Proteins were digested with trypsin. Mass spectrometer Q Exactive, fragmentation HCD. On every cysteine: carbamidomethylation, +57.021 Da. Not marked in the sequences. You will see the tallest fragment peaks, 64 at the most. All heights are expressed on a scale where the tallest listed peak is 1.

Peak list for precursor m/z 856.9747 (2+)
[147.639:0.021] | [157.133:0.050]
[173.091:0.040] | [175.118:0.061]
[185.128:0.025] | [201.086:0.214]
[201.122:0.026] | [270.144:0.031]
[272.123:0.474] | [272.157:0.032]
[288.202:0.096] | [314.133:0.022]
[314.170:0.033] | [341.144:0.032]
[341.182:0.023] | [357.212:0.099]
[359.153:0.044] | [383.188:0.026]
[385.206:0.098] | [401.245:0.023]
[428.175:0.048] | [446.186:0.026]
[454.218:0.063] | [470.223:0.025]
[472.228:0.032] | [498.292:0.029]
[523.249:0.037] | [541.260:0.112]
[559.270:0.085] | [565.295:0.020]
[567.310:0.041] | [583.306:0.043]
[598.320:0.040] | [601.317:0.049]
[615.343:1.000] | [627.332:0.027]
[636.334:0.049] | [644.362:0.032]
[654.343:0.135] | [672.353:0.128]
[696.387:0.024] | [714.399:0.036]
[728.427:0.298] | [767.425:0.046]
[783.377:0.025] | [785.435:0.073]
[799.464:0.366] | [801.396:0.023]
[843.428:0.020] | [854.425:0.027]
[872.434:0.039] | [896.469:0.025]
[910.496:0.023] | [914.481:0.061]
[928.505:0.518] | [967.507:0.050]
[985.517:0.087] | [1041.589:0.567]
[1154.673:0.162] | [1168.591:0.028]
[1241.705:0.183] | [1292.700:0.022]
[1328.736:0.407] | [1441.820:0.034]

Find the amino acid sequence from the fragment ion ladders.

The 2+ precursor at m/z 856.9747 corresponds to a neutral mass of 1711.935 Da.

y series, reading in from the C-terminus, initial value water plus a proton (19.018):
y1 175.118: +156.100 = R
y2 288.202: +113.084 = L/I
y? 615.343: +327.141 = an unassigned stretch
y? 728.427: +113.084 = L/I
y? 799.464: +71.037 = A
y? 928.505: +129.041 = E
y? 1041.589: +113.084 = L/I
y? 1154.673: +113.084 = L/I
y? 1241.705: +87.032 = S
y? 1328.736: +87.031 = S
y? 1441.820: +113.084 = L/I
Remaining mass between the last y ion and MH+: 271.12 = maybe D + R; order not shown

b series, read from the N-terminus, beginning at a proton (1.007):
b2 201.086: +200.079 = maybe A + E; order not shown
b3 272.123: +71.037 = A
b4 385.206: +113.083 = L/I
b6 559.270: +174.064 = a gap consistent with S + S
b7 672.353: +113.083 = L/I
b8 785.435: +113.082 = L/I
b9 914.481: +129.046 = E
b10 985.517: +71.036 = A

The steps fix {200.079}ALSSLLEAL{327.141}LR, where a mass stands for residues that they leave open. I and L are not distinguished.

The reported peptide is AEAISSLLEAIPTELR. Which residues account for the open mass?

200.079 Da is AE, whose residues add up to 200.080.
327.141 Da is PTE, whose residues add up to 327.143.
Calculated mass 1711.936 Da; observed 1711.935 Da.

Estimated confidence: 99%
Identified fragments:
y1: 175.118
y2: 288.202
y5: 615.343
y6: 728.427
y7: 799.464
y8: 928.505
y9: 1041.589
y10: 1154.673
y11: 1241.705
y12: 1328.736
y13: 1441.820
b2: 201.086
b3: 272.123
b4: 385.206
b6: 559.270
b7: 672.353
b8: 785.435
b9: 914.481
b10: 985.517
y5-NH3: 598.320
y8-H2O: 910.496
b6-H2O: 541.260
b7-H2O: 654.343
b8-H2O: 767.425
b9-H2O: 896.469
b10-H2O: 967.507
a2: 173.091
a4: 357.212
a7: 644.362
int AI-CO: 157.133
int AI: 185.128
int IS: 201.122
int AIS: 272.157
int EAI: 314.170